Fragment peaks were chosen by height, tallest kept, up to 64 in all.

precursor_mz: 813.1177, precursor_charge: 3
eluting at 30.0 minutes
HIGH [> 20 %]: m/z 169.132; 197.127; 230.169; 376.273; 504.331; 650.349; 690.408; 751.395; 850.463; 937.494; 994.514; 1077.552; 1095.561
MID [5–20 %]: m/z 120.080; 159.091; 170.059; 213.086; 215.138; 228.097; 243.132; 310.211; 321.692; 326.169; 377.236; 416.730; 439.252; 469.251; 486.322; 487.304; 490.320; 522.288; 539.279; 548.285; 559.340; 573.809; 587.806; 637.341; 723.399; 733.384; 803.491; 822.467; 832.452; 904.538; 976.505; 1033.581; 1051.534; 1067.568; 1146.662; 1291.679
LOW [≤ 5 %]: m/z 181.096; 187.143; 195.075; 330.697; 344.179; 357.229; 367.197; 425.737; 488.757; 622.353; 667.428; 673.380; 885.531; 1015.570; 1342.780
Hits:
  [+229.1629]-FLC[+57.0215]TVSGTPVIETIWQK[+229.1629]: almost certain, 99%
Elemental formula: C107[13C]8H183N23[15N]2O30S
Monoisotopic mass: 2436.3492 Da
Intensity explained: 85%
Cleavages seen: 15 of 16
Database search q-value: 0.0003
Measured neutral mass: 2436.331 Da
Fragment annotation: y1 at 376.273 | y2 at 504.331 | y3 at 690.408 | y4 at 803.491 | y5 at 904.538 | y6 at 1033.581 | y7 at 1146.662 | y9 at 1342.780 | b1 at 377.236 | b2 at 490.320 | b3 at 650.349 | b4 at 751.395 | b5 at 850.463 | b6 at 937.494 | b7 at 994.514 | b8 at 1095.561 | b10 at 1291.679 | y2-H2O at 486.322 | y2-NH3 at 487.304 | y3-NH3 at 673.380 | y6-H2O at 1015.570 | b4-H2O at 733.384 | b5-H2O at 832.452 | b7-H2O at 976.505 | b8-H2O at 1077.552 | a3 at 622.353 | a4 at 723.399 | a5 at 822.467 | a8 at 1067.568 | int(PV-CO) at 169.132 | int(TI-CO) at 187.143 | int(PV) at 197.127 | int(TI) at 215.138 | int(IE) at 243.132 | int(PVI) at 310.211 | int(IET-H2O) at 326.169 | int(IET) at 344.179 | int(PVIE) at 439.252 | immonium F at 120.080 | immonium W at 159.091 | intact tag at 230.169

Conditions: The proteins were cleaved with trypsin. The technique used to fragment the peptides was HCD.